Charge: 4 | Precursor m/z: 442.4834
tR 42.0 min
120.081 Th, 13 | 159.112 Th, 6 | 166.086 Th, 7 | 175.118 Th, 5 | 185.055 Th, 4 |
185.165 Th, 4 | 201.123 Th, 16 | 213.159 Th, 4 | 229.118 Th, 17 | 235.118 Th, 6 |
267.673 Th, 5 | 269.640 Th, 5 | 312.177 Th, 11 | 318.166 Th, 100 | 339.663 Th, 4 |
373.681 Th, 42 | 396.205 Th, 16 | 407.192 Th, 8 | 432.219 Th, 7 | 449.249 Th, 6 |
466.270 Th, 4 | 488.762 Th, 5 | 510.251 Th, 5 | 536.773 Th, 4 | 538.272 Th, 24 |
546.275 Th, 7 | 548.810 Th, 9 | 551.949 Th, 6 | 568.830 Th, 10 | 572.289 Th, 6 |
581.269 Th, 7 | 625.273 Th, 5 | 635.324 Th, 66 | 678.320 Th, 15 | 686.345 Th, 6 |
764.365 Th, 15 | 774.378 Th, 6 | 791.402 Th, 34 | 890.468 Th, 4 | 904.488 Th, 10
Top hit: IPHTINDLVEPPEHR (99%)
Mods: none
Chemical formula: C78H123N23O24
Neutral mass: 1765.904 Da
Peak annotations:
m/z 175.12: y1
m/z 185.17: internal LV-CO
m/z 201.12: internal DL-CO
m/z 213.16: internal LV
m/z 229.12: internal DL
m/z 235.12: internal PH
m/z 269.64: y4++
m/z 312.18: y2
m/z 318.17: y5++
m/z 373.68: y6-H2O++
m/z 396.21: b7++
m/z 432.22: y7++
m/z 449.25: b4
m/z 488.76: y8++
m/z 538.27: y4
m/z 546.28: y9++
m/z 551.95: y14+++
m/z 635.32: y5
m/z 678.32: internal PHTIND
m/z 764.37: y6
m/z 774.38: b7-NH3
m/z 791.40: b7
m/z 904.49: b8

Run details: Organism: Homo sapiens. Peptides were generated by digestion with trypsin. Acquired with HCD fragmentation.